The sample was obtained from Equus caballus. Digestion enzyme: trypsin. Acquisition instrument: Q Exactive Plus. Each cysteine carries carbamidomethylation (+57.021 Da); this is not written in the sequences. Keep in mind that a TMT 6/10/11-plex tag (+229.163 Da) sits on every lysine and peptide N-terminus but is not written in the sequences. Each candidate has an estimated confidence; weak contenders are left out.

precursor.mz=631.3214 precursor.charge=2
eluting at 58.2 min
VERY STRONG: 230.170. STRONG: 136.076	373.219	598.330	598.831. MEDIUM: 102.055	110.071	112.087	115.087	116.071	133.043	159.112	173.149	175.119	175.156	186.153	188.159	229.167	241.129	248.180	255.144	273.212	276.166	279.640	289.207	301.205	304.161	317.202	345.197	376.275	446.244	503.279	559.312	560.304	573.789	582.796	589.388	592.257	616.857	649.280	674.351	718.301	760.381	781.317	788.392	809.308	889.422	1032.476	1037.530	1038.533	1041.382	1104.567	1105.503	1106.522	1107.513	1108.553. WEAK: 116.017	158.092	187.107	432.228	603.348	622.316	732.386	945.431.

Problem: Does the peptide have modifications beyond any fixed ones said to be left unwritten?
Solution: Nope.

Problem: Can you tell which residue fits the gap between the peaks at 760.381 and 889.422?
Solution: The peaks are 129.041 apart, matching glutamate (E) with residue mass 129.043.

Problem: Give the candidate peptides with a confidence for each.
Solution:
#1 SWQEETRP [95%]

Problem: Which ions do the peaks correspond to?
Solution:
  102.06 E immonium
  112.09 R-NH3 immonium
  116.07 y_1
  230.17 tag ion
  255.14 y_2-NH3
  289.21 a_1
  317.20 b_1
  373.22 y_3
  503.28 b_2
  573.79 b_7 2+
  603.35 a_3
  622.32 precursor-H2O 2+
  732.39 a_4
  760.38 b_4
  889.42 b_5
  945.43 y_7

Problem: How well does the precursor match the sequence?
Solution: Error -1.5 ppm vs. calculated m/z 631.3224.

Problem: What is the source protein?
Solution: Fc gamma binding protein (FCGBP, A0A3Q2I7S8), residues 734 to 741.

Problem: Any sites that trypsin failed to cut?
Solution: Zero missed sites.